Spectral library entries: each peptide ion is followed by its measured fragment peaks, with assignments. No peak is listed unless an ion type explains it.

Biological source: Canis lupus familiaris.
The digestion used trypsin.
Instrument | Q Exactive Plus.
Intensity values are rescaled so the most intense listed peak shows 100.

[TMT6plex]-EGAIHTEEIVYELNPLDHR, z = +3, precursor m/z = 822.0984
1. (110.072, 86) = immonium H
2. (136.076, 60) = immonium Y
3. (175.119, 28) = y1
4. (230.170, 43) = intact tag
5. (312.178, 100) = y2
6. (369.211, 29) = b5(2+)
7. (410.730, 20) = b6-H2O(2+)
8. (419.734, 26) = b6(2+)
9. (475.250, 21) = b7-H2O(2+)
10. (484.256, 31) = b7(2+)
11. (487.271, 28) = b3
12. (539.772, 25) = b8-H2O(2+)
13. (548.778, 98) = b8(2+)
14. (572.360, 8) = a4
15. (596.315, 10) = b9-H2O(2+)
16. (600.355, 51) = b4
17. (605.320, 33) = b9(2+)
18. (637.342, 16) = y5
19. (654.854, 13) = b10(2+)
20. (737.415, 14) = b5
21. (751.385, 11) = y6
22. (864.466, 12) = y7
23. (993.505, 11) = y8
24. (1156.577, 22) = y9
25. (1255.645, 16) = y10
Assignment confidence: 99%

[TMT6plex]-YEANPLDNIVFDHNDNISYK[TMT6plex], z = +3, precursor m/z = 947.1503
1. (110.072, 69) = immonium H
2. (120.081, 18) = immonium F
3. (136.076, 13) = immonium Y
4. (230.077, 8) = int. DN
5. (230.170, 72) = intact tag
6. (252.109, 10) = int. HN
7. (326.171, 28) = int. PLD
8. (376.275, 39) = y1
9. (393.233, 14) = b1
10. (440.213, 14) = int. NPLD
11. (522.277, 25) = b2
12. (539.341, 19) = y2
13. (593.312, 21) = b3
14. (610.319, 12) = y8(2+)
15. (626.370, 51) = y3
16. (679.362, 11) = a4
17. (707.356, 100) = b4
18. (739.457, 12) = y4
19. (853.499, 18) = y5
20. (941.144, 8) = precursor-H2O(3+)
21. (968.525, 20) = y6
22. (1032.519, 31) = b7
23. (1082.571, 19) = y7
24. (1146.561, 31) = b8
25. (1219.627, 9) = y8
26. (1259.648, 11) = b9
27. (1481.727, 11) = y10
Assignment confidence: 99%